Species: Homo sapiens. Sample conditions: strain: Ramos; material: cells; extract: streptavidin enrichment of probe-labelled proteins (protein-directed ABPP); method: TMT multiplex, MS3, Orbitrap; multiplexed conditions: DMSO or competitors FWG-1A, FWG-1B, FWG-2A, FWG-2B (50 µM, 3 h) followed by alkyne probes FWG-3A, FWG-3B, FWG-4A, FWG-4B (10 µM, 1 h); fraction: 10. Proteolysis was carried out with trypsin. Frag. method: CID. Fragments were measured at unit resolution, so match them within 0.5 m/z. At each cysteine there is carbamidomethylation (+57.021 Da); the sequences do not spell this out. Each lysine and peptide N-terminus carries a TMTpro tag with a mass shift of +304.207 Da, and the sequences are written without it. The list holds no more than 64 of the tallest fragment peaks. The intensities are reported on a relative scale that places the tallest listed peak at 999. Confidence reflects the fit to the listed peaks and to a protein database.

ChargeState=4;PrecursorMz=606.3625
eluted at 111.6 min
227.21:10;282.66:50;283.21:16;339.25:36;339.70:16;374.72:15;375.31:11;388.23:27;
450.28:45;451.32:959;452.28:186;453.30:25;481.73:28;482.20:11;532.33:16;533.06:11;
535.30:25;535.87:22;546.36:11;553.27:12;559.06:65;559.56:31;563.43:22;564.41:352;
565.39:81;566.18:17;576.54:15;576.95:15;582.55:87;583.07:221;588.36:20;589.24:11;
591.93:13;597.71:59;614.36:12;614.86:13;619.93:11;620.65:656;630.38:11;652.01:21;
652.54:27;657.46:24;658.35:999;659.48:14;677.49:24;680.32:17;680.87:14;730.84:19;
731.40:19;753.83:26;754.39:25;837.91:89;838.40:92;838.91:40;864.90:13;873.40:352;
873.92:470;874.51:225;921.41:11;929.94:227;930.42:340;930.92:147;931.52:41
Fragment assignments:
451.32,y1
564.41,y2
282.66,y2++
677.49,y3
339.25,y3++
652.01,y9++
753.83,b11++
838.40,b13++
873.92,b14++
930.42,b15++
452.28,y1 M+1
565.39,y2 M+1
What it could be:
1) VLLFNATGDRDPAALLK, probability 99%
Modifications: only the fixed ones | Molecular formula: C98[13C]14H186N24[15N]4O30 | Explained intensity: 40% | Bond coverage: 6 of 16 | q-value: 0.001 | Protein match: Folylpolyglutamate synthase, mitochondrial (FPGS, Q05932) | Position in protein: 410-426 | Taxon: Homo sapiens | Observed mass: 2421.421 Da | Stretches of unproven order: V1-G8, D9-D11, P12-A13